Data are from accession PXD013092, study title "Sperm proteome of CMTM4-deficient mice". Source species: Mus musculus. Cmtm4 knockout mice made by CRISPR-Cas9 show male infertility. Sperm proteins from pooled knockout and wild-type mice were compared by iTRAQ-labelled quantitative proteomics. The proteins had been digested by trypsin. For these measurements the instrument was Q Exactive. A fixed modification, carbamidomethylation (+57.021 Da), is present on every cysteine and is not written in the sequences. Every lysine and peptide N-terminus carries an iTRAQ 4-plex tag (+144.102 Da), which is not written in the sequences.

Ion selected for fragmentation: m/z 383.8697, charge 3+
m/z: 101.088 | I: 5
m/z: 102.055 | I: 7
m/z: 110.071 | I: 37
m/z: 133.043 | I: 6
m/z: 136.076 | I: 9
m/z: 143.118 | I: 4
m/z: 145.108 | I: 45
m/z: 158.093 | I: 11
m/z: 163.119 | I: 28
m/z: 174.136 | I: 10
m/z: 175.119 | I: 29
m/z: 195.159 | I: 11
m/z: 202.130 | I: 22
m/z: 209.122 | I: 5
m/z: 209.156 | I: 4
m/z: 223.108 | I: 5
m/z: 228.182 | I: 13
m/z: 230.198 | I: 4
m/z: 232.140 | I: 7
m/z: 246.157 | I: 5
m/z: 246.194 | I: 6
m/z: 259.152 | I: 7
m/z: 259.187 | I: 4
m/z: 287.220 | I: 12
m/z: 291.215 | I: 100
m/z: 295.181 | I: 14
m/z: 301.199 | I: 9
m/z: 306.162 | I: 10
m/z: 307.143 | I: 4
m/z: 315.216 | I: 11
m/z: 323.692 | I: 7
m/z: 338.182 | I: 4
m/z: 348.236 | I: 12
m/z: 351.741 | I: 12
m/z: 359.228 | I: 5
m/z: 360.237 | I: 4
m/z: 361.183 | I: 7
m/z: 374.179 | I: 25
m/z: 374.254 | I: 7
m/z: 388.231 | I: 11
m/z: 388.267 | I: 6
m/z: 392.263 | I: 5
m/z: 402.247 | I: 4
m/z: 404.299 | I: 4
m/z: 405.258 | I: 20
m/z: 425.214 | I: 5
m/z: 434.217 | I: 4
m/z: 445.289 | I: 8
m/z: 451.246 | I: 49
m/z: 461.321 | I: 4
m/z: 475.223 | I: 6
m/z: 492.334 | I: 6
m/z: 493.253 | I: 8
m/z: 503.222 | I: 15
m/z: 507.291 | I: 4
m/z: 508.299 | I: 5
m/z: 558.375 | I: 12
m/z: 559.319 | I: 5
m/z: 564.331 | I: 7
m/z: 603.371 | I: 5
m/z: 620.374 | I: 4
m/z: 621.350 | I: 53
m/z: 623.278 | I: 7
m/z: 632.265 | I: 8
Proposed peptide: NDEELNK
Match probability: 99%
Modifications: only the fixed ones | Elemental formula: C42[13C]6H80N12[15N]2O18 | Calculated mass: 1148.5917 Da | Mass error: -3.8 ppm | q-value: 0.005 | Neutral mass: 1148.587 Da | Stretches of unproven order: none
Peak assignments:
291.215  y1
145.108  whole tag
374.179  b2
405.258  y2
503.222  b3
388.231  y2-NH3
632.265  b4
259.152  b1
102.055  imm. E
475.223  a3